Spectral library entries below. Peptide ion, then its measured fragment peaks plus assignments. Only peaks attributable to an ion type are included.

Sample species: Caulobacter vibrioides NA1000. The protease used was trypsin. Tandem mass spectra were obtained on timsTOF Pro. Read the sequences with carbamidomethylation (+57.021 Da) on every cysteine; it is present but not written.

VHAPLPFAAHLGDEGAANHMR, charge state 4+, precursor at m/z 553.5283
237.1323 34 b2
245.1291 6 int. PF
306.1577 30 y2
308.1700 22 b3
334.1534 17 y9^3
381.7171 10 b7^2
387.2037 10 int. PFAA
443.2147 19 y3
518.3098 40 b5
520.2266 13 y10-18^2
532.9220 6 y15^3
540.2317 10 y4-17
557.2571 34 y4
585.7651 17 y11^2
628.2994 36 y5
637.3427 23 int. PFAAHL
654.2988 16 y12^2
654.8005 22 y12^2 iso1
699.3364 11 y6
756.3572 21 y7
847.3966 97 y16^2
885.3938 12 y8
904.4934 17 b9
1057.4430 52 y10
1170.5309 11 y11
1378.6375 19 y13
1449.6626 12 y14
1512.7627 10 b15
1596.7377 14 y15
1675.7549 9 y16-18
1693.7847 100 y16
1806.8864 12 y17
2094.0156 37 y20-18
Est. probability: 0.99

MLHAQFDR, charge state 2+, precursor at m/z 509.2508
209.1026 2 int. HA
217.1381 5 a2
322.1866 2 int. LHA
356.1644 2 b6-17^2
382.1901 31 b3
437.2126 4 y3
565.2715 39 y4
581.2877 2 b5
619.2829 5 y5-17
636.3098 96 y5
773.3699 100 y6
886.4544 21 y7
1017.4942 43 precursor
Est. probability: 0.99

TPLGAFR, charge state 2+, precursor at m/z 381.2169
322.1838 4 y2
339.2047 6 int. PLGA
393.2273 10 y3
433.2242 6 y4-17
450.2437 85 y4
546.3132 6 y5-17
563.3293 100 y5
660.3826 9 y6
Est. probability: 0.99

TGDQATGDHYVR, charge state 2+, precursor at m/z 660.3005
244.0937 3 int. DQ
274.1053 3 b3
374.1664 2 a4
385.1333 1 b4-17
402.1614 4 b4
437.2482 3 y3
473.2000 3 b5
556.2346 2 b6-18
573.2496 7 b11^2
574.2455 4 b6
574.3089 8 y4
581.2695 2 y10^2
581.7668 3 y10^2 iso1
609.7756 1 y11^2
610.2797 1 y11^2 iso1
610.7867 1 y11^2 iso2
651.2928 10 precursor-18^2
689.3378 3 y5
746.3586 14 y6
847.4039 14 y7
901.4249 1 y8-17
918.4438 11 y8
1028.4781 8 y9-18
1029.4738 11 y9-17
1046.5081 12 y9
1319.5989 100 precursor
Est. probability: 0.99

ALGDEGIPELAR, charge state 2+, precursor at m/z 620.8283
227.1021 3 int. PE
339.1659 2 b4-18
357.1777 5 b4
359.1220 2 int. GDEG
359.2378 3 y3
415.1813 4 int. LGDE
458.2270 3 a5
486.2255 4 b5
488.2785 2 y4
525.2238 6 b6-18
543.2433 6 b6
567.3315 3 y5-18
568.3066 5 y5-17
585.3351 100 y5
611.8239 2 precursor-18^2
638.3121 3 b7-18
656.3271 6 b7
698.4187 12 y6
755.4391 27 y7
884.4839 14 y8
999.5121 8 y9
1038.5287 1 y10-18
1056.5332 33 y10
Est. probability: 0.99